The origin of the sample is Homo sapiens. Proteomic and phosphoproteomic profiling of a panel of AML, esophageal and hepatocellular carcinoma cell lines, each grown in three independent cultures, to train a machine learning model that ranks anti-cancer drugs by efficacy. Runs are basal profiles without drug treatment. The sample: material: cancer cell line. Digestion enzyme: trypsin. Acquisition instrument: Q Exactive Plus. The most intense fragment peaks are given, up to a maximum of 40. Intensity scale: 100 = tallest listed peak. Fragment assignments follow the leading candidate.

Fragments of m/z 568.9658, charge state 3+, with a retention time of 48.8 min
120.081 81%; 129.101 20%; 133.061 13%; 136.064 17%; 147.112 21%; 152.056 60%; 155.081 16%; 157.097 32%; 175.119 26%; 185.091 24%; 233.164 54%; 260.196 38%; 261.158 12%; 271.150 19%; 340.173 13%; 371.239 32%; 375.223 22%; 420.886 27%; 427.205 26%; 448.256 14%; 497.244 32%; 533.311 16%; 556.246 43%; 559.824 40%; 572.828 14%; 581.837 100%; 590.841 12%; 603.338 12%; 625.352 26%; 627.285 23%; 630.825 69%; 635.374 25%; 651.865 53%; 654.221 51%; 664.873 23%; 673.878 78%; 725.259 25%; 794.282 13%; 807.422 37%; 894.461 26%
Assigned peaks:
* 175.119 = y1 +R
* 371.239 = y3 +PV
* 497.244 = y8++
* 630.825 = y11++ +PGL
* 261.158 = b2 +LF
* 448.256 = y8-H3PO4++
* 533.311 = y10-H3PO4++
* 581.837 = y11-H3PO4++
* 625.352 = y12-H3PO4++
* 673.878 = y13-H3PO4++
* 233.164 = a2
* 155.081 = int(PG)
* 157.097 = int(PS-CO)
* 185.091 = int(PS)
* 120.081 = imm F
Sequence: LFPSPGLPTRTS[Phospho]PVR - 75%; LFPSPGLPT[Phospho]RTSPVR - 10%; LFPSPGLPTRT[Phospho]SPVR - 10%
The fragments leave the site open.
Protein's organism: Homo sapiens